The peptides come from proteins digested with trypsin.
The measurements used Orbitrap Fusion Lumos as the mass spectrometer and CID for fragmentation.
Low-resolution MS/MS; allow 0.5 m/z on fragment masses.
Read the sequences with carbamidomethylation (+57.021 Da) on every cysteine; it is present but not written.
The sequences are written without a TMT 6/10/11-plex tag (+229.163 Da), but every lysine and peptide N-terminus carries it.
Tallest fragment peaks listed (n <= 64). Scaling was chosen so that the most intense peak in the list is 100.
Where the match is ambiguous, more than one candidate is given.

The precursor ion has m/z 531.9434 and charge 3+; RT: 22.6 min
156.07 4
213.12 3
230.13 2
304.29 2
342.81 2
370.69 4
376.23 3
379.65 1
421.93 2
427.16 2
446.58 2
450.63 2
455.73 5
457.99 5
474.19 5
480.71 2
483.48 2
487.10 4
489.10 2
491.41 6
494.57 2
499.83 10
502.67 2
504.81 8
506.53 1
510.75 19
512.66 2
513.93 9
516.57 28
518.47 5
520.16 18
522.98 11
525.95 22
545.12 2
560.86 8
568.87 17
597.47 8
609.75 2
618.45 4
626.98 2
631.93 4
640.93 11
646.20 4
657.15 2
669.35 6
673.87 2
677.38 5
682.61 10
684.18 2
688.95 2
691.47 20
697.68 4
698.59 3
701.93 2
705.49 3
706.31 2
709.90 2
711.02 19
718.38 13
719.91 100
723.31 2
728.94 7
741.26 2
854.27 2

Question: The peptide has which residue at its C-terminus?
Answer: H, histidine.

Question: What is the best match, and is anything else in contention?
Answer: RPGAELGPEGSTGH
Probability correct: 99%

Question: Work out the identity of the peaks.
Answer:
* 719.91 = b13 2+
* 525.95 = precursor-H2O 3+
* 691.47 = b12 2+
* 711.02 = b13-H2O 2+
* 568.87 = b9 2+
* 640.93 = b11 2+
* 682.61 = b12-H2O 2+
* 597.47 = b10 2+
* 455.73 = b7 2+
* 156.07 = y1
* 213.12 = y2
* 342.81 = y7 2+
* 741.26 = y8
* 684.18 = y7

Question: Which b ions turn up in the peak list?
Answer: b7, b9, b10, b11, b12 and b13.